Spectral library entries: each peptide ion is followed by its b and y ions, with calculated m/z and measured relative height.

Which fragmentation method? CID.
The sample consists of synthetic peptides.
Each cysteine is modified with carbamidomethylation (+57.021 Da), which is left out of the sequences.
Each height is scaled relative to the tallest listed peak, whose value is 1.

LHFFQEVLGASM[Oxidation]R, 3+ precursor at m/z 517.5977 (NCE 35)
```
175.119 / 0.01 "y1"
269.126 / 0.03 "y5^2"
322.154 / 0.03 "y2"
325.668 / 0.09 "y6^2"
375.202 / 0.03 "y7^2"
398.219 / 0.01 "b3"
401.698 / 0.04 "b6^2"
409.186 / 0.09 "y3"
439.724 / 0.08 "y8^2"
451.232 / 0.28 "b7^2"
480.223 / 0.13 "y4"
503.753 / 0.03 "y9^2"
507.774 / 1.00 "b8^2"
536.285 / 0.13 "b9^2"
537.245 / 0.65 "y5"
571.803 / 0.13 "b10^2"
615.319 / 0.03 "b11^2"
650.329 / 0.22 "y6"
650.821 / 0.08 "y11^2"
688.837 / 0.03 "b12^2"
719.351 / 0.03 "y12^2"
802.388 / 0.05 "b6"
901.457 / 0.20 "b7"
1014.541 / 0.01 "b8"
```

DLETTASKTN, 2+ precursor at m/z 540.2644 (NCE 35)
```
229.118 / 0.41 "b2"
234.108 / 0.26 "y2"
358.161 / 0.37 "b3"
362.203 / 0.37 "y3"
423.714 / 0.07 "b8^2"
426.209 / 0.26 "y8^2"
449.235 / 0.81 "y4"
459.209 / 0.52 "b4"
474.238 / 0.30 "b9^2"
482.751 / 0.30 "y9^2"
520.273 / 1.00 "y5"
560.256 / 0.26 "b5"
621.320 / 0.59 "y6"
631.293 / 0.41 "b6"
718.325 / 0.26 "b7"
722.368 / 0.93 "y7"
846.420 / 0.41 "b8"
851.411 / 0.30 "y8"
947.468 / 0.63 "b9"
```

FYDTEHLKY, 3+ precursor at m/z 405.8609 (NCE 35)
```
182.081 / 0.22 "y1"
310.176 / 0.05 "y2"
311.139 / 0.05 "b2"
345.184 / 0.05 "y5^2"
395.708 / 0.04 "y6^2"
397.161 / 1.00 "b6^2"
423.260 / 0.02 "y3"
426.166 / 0.03 "b3"
453.703 / 0.41 "b7^2"
517.751 / 0.35 "b8^2"
527.214 / 0.21 "b4"
534.753 / 0.27 "y8^2"
```

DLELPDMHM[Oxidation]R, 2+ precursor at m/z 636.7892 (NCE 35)
```
229.118 / 0.12 "b2"
322.154 / 0.02 "y2"
358.161 / 0.32 "b3"
401.670 / 0.12 "y6^2"
458.212 / 0.22 "y7^2"
459.213 / 0.05 "y3"
471.245 / 0.12 "b4"
522.734 / 0.12 "y8^2"
549.733 / 0.03 "b9^2"
568.298 / 0.01 "b5"
579.276 / 0.17 "y9^2"
590.254 / 0.09 "y4"
705.281 / 0.04 "y5"
802.333 / 1.00 "y6"
814.365 / 0.02 "b7"
915.418 / 0.14 "y7"
951.424 / 0.03 "b8"
1044.460 / 0.04 "y8"
```

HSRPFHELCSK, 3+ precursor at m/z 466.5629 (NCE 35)
```
147.113 / 0.01 "y1"
225.098 / 0.01 "b2"
234.145 / 0.03 "y2"
313.164 / 0.01 "b5^2"
381.199 / 0.08 "b3"
387.184 / 0.03 "y6^2"
394.175 / 0.02 "y3"
446.215 / 0.13 "b7^2"
460.718 / 1.00 "y7^2"
502.757 / 0.09 "b8^2"
507.260 / 0.06 "y4"
509.245 / 0.02 "y8^2"
582.772 / 0.07 "b9^2"
587.295 / 0.04 "y9^2"
625.320 / 0.03 "b5"
626.288 / 0.10 "b10^2"
630.811 / 0.37 "y10^2"
636.302 / 0.15 "y5"
762.379 / 0.01 "b6"
```

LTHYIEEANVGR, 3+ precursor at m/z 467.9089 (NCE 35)
```
175.119 / 0.03 "y1"
215.139 / 0.05 "b2"
223.130 / 0.08 "y4^2"
232.140 / 0.58 "y2"
258.648 / 0.13 "y5^2"
314.676 / 0.07 "b5^2"
323.169 / 0.06 "y6^2"
331.209 / 0.43 "y3"
352.198 / 0.03 "b3"
379.198 / 0.35 "b6^2"
387.691 / 0.06 "y7^2"
443.719 / 0.40 "b7^2"
445.252 / 1.00 "y4"
479.237 / 0.26 "b8^2"
515.261 / 0.07 "b4"
516.289 / 0.42 "y5"
525.764 / 0.04 "y9^2"
536.259 / 0.32 "b9^2"
585.793 / 0.32 "b10^2"
594.294 / 0.02 "y10^2"
614.304 / 0.02 "b11^2"
628.345 / 0.28 "b5"
644.818 / 0.10 "y11^2"
645.331 / 0.29 "y6"
757.388 / 0.22 "b6"
774.374 / 0.06 "y7"
886.430 / 0.12 "b7"
887.458 / 0.07 "y8"
957.468 / 0.07 "b8"
1071.510 / 0.03 "b9"
```

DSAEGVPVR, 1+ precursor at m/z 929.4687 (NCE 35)
```
371.240 / 0.03 "y3"
527.330 / 0.34 "y5"
727.410 / 0.02 "y7"
814.442 / 1.00 "y8"
```

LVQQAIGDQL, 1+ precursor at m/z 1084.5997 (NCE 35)
```
469.277 / 0.03 "b4"
540.314 / 0.29 "b5"
545.293 / 0.10 "y5"
616.330 / 0.14 "y6"
653.398 / 0.55 "b6"
710.420 / 0.12 "b7"
744.389 / 0.12 "y7"
825.446 / 0.40 "b8"
872.447 / 0.21 "y8"
953.505 / 1.00 "b9"
971.516 / 0.02 "y9"
```

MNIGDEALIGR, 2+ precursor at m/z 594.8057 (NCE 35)
```
175.119 / 0.07 "y1"
232.140 / 0.37 "y2"
246.091 / 0.51 "b2"
265.176 / 0.03 "y5^2"
329.698 / 0.01 "y6^2"
345.224 / 0.35 "y3"
359.175 / 0.30 "b3"
387.211 / 0.04 "y7^2"
415.722 / 0.03 "y8^2"
416.196 / 0.08 "b4"
458.309 / 0.24 "y4"
472.264 / 0.12 "y9^2"
529.346 / 0.46 "y5"
531.223 / 0.16 "b5"
658.388 / 0.22 "y6"
660.266 / 0.08 "b6"
731.303 / 0.07 "b7"
773.415 / 0.22 "y7"
830.437 / 1.00 "y8"
844.387 / 0.10 "b8"
943.521 / 0.62 "y9"
957.471 / 0.21 "b9"
1014.492 / 0.10 "b10"
1057.564 / 0.10 "y10"
```

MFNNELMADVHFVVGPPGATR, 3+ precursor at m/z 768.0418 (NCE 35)
```
251.143 / 0.10 "y5^2"
279.116 / 0.05 "b2"
299.669 / 0.05 "y6^2"
328.180 / 0.03 "y7^2"
377.714 / 0.01 "y8^2"
393.159 / 0.06 "b3"
500.782 / 0.01 "y10^2"
501.278 / 0.08 "y5"
507.202 / 0.05 "b4"
569.312 / 0.16 "y11^2"
598.331 / 0.32 "y6"
618.846 / 0.47 "y12^2"
636.245 / 0.17 "b5"
651.784 / 0.09 "b11^2"
655.352 / 0.63 "y7"
676.359 / 0.24 "y13^2"
711.878 / 0.38 "y14^2"
725.318 / 0.24 "b12^2"
749.329 / 0.28 "b6"
754.421 / 0.48 "y8"
774.852 / 0.02 "b13^2"
777.398 / 0.34 "y15^2"
824.387 / 0.24 "b14^2"
833.940 / 0.60 "y16^2"
852.897 / 0.09 "b15^2"
853.489 / 0.26 "y9"
880.369 / 0.07 "b7"
898.462 / 0.25 "y17^2"
901.424 / 0.02 "b16^2"
949.950 / 0.02 "b17^2"
951.406 / 0.05 "b8"
955.483 / 0.39 "y18^2"
1000.557 / 0.41 "y10"
1012.505 / 1.00 "y19^2"
1013.979 / 0.31 "b19^2"
1064.503 / 0.03 "b20^2"
1066.433 / 0.09 "b9"
1086.039 / 0.16 "y20^2"
1137.616 / 0.02 "y11"
1165.502 / 0.03 "b10"
1236.685 / 0.01 "y12"
1302.561 / 0.02 "b11"
1704.787 / 0.01 "b15"
```

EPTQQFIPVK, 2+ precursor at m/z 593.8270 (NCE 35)
```
246.181 / 0.01 "y2"
343.234 / 1.00 "y3"
430.255 / 0.02 "y7^2"
456.209 / 0.16 "b4"
480.779 / 0.11 "y8^2"
529.306 / 0.01 "y9^2"
584.267 / 0.04 "b5"
603.386 / 0.12 "y5"
731.336 / 0.10 "b6"
844.420 / 0.05 "b7"
859.504 / 0.01 "y7"
1040.541 / 0.01 "b9"
```

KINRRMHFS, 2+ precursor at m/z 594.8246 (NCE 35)
```
253.118 / 0.09 "y2"
400.240 / 0.02 "b6^2"
468.769 / 0.27 "b7^2"
542.303 / 1.00 "b8^2"
677.319 / 0.01 "y5"
799.472 / 0.01 "b6"
936.531 / 0.26 "b7"
947.463 / 0.02 "y7"
1060.547 / 0.27 "y8"
1083.599 / 0.02 "b8"
```